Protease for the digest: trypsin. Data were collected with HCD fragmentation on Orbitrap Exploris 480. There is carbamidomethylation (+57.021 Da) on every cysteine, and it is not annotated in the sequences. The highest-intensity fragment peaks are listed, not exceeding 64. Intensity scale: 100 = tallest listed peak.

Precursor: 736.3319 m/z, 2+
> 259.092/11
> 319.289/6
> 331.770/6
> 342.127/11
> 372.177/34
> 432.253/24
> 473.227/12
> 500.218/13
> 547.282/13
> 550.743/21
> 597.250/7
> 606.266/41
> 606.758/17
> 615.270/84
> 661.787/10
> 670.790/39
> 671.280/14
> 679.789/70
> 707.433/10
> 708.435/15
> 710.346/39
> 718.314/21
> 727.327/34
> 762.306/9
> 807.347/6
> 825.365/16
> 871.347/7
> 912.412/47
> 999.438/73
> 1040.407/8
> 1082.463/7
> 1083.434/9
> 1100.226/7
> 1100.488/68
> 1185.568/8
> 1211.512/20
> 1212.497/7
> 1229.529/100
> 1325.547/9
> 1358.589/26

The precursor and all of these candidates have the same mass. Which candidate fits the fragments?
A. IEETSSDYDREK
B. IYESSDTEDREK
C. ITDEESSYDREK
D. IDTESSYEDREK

Final answer: A, IEETSSDYDREK.

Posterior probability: 0.99
Annotated peaks: 259.092 internal-EE; 372.177 b3; 432.253 y3; 473.227 b4; 500.218 y8++; 547.282 y4; 550.743 y9++; 606.266 y10-H2O++; 606.758 y10-NH3++; 615.270 y10++; 670.790 y11-H2O++; 671.280 y11-NH3++; 679.789 y11++; 710.346 y5; 727.327 p-H2O++; 762.306 b7; 807.347 y6-H2O; 825.365 y6; 912.412 y7; 999.438 y8; 1040.407 b9; 1082.463 y9-H2O; 1100.488 y9; 1211.512 y10-H2O; 1212.497 y10-NH3; 1229.529 y10; 1325.547 b11; 1358.589 y11